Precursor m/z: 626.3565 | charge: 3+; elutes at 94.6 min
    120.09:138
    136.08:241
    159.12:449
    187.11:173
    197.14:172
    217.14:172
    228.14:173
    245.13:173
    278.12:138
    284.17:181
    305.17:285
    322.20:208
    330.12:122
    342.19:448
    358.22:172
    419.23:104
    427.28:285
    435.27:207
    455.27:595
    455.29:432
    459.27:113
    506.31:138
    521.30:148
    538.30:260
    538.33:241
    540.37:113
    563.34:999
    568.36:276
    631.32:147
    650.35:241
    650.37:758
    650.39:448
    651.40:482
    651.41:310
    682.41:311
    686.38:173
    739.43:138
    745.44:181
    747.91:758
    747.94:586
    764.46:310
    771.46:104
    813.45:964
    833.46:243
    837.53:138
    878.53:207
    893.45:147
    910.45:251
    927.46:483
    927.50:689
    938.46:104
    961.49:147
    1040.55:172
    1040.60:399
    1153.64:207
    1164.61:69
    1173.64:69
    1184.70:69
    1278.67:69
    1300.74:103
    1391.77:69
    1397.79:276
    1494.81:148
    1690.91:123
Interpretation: SVPVPPFIINYSGALFR
Probability correct: 0.99
Theoretical neutral mass: 1876.0247 Da
Bonds covered: 9 of 16
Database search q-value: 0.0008
Protein's organism: Chlamydomonas reinhardtii
Ions assigned: 435.27: y3+, 455.27: int(PPFI), 506.31: y4+, 538.30: int(PVPPF), 563.34: y5+, 650.37: y6+, 747.91: y13++, 910.45: y8-NH3+, 927.46: y8+, 1040.55: y9+, 1153.64: y10+, 1494.81: y13+, 1690.91: y15+

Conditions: Organism: Chlamydomonas reinhardtii. Cells lysed and labelled with N-propargylmaleimide, click-conjugated to DADPS biotin-azide, streptavidin enriched, on-resin trypsin digestion, acid-cleaved elution, SPE desalted; nanoACQUITY UPLC with TripleTOF 5600 analysis. Sample conditions: strain: CC-2895 6145c mt-; genotype: wild type; material: cells; medium: Tris-acetate-phosphate (TAP); time: mid-log phase; treatment: N-propargylmaleimide labelling. Proteolytic enzyme: trypsin. The instrument was TripleTOF 5600.